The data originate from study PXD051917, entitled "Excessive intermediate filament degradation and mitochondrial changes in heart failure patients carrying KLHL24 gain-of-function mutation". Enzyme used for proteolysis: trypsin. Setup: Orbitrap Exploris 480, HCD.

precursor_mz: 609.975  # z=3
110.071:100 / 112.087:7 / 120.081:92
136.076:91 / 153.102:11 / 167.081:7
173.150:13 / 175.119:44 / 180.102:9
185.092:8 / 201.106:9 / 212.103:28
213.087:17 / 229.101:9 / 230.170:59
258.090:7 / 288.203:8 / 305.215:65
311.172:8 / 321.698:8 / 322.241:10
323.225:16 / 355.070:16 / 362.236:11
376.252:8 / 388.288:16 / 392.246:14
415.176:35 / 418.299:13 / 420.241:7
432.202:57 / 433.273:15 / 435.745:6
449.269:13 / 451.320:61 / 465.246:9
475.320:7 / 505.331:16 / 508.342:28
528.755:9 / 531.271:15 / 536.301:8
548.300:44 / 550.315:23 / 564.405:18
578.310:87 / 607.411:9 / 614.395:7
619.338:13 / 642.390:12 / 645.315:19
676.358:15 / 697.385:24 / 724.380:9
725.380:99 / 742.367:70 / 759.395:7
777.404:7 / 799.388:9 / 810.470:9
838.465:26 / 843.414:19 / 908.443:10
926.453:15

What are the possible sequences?
[TMTpro]-GSEFLM[Oxidation]TPNVPC[Carbamidomethyl]R
Reliability: 99%
Lower-ranked matches: none in contention

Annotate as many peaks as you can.
b_4 = 725.380 | F immonium = 120.081 | b_3 = 578.310 | y_6 = 742.367 | intact tag = 305.215 | y_3 = 432.202 | y_1 = 175.119 | y_3-NH3 = 415.176 | b_5 = 838.465 | a_4 = 697.385 | a_3 = 550.315 | y_7 = 843.414 | y_5 = 645.315 | y_8-CH4SO = 926.453 | y_4 = 531.271 | b_2 = 449.269 | b_1 = 362.236 | a_5 = 810.470 | internal-PNV = 311.172 | R-NH3 immonium = 112.087

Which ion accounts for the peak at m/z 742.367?
The peak at m/z 742.367 is y_6: the last 6 residues (PNVPCR), charge 1+.

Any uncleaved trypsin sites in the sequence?
Missed sites: 0.

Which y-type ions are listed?
y1, y3, y4, y5, y6 and y7.